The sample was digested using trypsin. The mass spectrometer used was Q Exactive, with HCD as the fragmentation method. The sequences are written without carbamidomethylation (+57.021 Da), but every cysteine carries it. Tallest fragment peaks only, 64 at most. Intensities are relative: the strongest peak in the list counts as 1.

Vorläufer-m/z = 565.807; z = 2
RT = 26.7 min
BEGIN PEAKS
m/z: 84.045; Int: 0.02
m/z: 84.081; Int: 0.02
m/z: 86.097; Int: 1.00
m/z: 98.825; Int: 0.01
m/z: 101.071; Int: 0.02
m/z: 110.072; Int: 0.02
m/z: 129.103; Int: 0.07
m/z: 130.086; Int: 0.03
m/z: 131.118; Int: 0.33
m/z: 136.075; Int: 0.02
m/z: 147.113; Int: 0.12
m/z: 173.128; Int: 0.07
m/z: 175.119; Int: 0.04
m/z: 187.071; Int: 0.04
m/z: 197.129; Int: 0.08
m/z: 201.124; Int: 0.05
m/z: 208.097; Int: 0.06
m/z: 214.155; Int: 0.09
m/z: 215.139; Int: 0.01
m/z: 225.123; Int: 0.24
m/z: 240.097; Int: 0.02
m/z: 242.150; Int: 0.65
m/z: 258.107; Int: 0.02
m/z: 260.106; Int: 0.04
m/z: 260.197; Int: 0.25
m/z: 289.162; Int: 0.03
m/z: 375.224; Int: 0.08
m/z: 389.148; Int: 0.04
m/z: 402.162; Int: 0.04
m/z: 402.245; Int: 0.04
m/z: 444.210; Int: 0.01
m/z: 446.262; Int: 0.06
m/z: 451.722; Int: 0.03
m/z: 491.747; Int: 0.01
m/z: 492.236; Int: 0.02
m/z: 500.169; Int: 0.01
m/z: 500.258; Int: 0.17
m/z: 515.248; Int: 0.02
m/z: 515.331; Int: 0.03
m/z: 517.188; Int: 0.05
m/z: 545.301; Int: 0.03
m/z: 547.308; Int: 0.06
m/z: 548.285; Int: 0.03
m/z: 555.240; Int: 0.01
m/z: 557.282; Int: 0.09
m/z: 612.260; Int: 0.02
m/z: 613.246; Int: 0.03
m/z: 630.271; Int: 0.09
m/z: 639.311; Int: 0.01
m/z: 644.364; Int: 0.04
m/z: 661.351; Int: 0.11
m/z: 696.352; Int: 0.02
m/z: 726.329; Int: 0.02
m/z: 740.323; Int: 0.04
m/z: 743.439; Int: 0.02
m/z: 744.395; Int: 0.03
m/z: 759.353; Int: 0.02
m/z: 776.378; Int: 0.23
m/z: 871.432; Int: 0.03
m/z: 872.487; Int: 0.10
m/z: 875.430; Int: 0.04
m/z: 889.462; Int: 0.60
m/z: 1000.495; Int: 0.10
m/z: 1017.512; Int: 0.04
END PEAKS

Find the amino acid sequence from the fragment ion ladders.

A neutral mass of 1129.599 Da follows from the precursor at m/z 565.807 with charge 2+.

Take water plus a proton (19.018) as the start and read the y series from the C-terminus:
y1 147.113: +128.095 = K
y2 260.197: +113.084 = L/I
y3 375.224: +115.027 = D
y4 446.262: +71.038 = A
y5 547.308: +101.046 = T
y6 661.351: +114.043 = N
y7 776.378: +115.027 = D
y8 889.462: +113.084 = L/I
y9 1017.512: +128.050 = Q
Last y ion to MH+: 113.09 = L/I

IQIDNTADIK, calculated mass 1129.598 Da, is the peptide that was matched. The ladders do not distinguish L from I.

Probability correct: 0.99
Fragment ions:
147.113	y_1
260.197	y_2
375.224	y_3
446.262	y_4
547.308	y_5
661.351	y_6
776.378	y_7
889.462	y_8
1017.512	y_9
242.150	b_2
129.103	y_1-H2O
130.086	y_1-NH3
759.353	y_7-NH3
1000.495	y_9-NH3
500.258	y_9-H2O^2+
225.123	b_2-NH3
214.155	a_2
187.071	internal AD
402.162	internal DNTA
444.210	internal IDNT
84.045	Imm-Q-NH3
84.081	Imm-K-NH3
86.097	Imm-L/I
101.071	Imm-Q